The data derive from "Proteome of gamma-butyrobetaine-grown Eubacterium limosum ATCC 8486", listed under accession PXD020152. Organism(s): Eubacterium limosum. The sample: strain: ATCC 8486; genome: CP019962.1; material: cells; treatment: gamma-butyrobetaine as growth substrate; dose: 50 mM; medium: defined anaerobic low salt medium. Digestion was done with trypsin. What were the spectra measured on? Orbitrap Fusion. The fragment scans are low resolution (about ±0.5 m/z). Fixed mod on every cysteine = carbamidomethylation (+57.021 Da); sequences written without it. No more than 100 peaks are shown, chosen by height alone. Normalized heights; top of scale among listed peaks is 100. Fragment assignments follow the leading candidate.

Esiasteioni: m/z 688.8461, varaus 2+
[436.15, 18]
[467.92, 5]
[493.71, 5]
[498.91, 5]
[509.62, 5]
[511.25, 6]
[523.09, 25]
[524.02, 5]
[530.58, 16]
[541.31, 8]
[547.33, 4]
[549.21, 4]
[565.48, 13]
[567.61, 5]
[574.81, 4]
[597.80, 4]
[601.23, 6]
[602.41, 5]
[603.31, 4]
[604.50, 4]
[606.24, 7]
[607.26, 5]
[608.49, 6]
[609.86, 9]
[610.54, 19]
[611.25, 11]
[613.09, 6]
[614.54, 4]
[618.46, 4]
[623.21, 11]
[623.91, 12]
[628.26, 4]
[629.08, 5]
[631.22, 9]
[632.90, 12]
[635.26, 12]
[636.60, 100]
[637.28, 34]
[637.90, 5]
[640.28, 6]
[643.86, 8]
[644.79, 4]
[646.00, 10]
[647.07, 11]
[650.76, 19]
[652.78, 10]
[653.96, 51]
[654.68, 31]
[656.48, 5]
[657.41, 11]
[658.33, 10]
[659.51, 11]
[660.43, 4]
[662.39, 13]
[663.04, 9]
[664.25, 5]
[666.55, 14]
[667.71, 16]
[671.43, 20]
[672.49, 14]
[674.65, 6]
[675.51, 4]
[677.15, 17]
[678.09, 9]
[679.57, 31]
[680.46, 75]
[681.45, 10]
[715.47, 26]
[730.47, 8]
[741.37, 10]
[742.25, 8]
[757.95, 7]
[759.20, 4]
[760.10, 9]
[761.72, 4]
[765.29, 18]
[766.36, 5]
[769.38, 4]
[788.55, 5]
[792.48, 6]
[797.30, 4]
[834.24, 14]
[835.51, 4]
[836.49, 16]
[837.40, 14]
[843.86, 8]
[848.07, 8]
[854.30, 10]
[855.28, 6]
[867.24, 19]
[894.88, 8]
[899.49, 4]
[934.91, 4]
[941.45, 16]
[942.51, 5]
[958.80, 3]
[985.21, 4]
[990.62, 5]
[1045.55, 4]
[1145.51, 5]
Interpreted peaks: 436.15 = y4; 523.09 = y5; 636.60 = y6; 765.29 = y7; 541.31 = b5; 741.37 = b7; 854.30 = b8; 941.45 = b9; 1145.51 = b11; 836.49 = y8 or b8-H2O; 679.57 = precursor-H2O^2+; 524.02 = y5 iso1; 766.36 = y7 iso1; 855.28 = b8 iso1; 942.51 = b9 iso1
Suggested sequence: LEQVAAEISGM[Oxidation]GR, very high
Molecular formula: C56H97N17O21S
Monoisotopic mass: 1375.6766 Da
Precursor mass error: +0.8 ppm
Share of listed intensity explained: 25%
Bonds covered: 6 of 12
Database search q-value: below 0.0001
Order not shown by the fragments: L1-A5, G10-M11, G12-R13